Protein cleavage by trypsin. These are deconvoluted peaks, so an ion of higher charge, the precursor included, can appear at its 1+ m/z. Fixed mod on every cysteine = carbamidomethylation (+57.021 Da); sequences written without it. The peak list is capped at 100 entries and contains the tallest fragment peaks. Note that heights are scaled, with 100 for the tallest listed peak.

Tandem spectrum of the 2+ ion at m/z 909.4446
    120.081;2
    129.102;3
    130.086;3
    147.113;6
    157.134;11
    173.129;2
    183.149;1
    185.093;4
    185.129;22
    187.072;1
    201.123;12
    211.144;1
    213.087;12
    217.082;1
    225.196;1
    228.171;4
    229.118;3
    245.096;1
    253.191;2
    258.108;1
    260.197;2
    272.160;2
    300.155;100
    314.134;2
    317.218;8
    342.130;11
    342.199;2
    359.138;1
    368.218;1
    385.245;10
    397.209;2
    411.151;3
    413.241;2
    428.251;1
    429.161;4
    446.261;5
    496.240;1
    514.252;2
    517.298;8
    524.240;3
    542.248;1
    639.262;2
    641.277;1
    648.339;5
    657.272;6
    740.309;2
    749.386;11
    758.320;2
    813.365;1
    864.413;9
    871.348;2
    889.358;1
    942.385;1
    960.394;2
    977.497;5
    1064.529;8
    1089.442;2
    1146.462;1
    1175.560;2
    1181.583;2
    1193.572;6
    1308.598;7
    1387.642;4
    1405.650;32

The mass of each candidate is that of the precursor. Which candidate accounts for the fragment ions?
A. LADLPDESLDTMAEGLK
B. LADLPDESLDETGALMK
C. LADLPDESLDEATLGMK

A. In terms of matched b and y ions, the counts are 16 for A, 11 for B and 11 for C.

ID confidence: firm, 99%
Peak annotations: y1-H2O (129.10) | y1-NH3 (130.09) | y1 (147.11) | a2 (157.13) | int SL-CO (173.13) | int LP-CO (183.15) | int PD-CO (185.09) | b2 (185.13) | int AD (187.07) | int SL (201.12) | int LP (211.14) | int PD (213.09) | int ES (217.08) | int DL (229.12) | int AEG (258.11) | y2 (260.20) | a3 (272.16) | b3 (300.16) | y3 (317.22) | int PDE (342.13) | a4 (385.25) | int ADLP (397.21) | b4 (413.24) | y4-H2O (428.25) | int PDES (429.16) | y4 (446.26) | y5 (517.30) | int PDESL (542.25) | y6 (648.34) | int PDESLD (657.27) | y7 (749.39) | y8 (864.41) | y9 (977.50) | y10 (1064.53) | y11-H2O (1175.56) | y11 (1193.57) | y12 (1308.60) | y13-H2O (1387.64) | y13 (1405.65)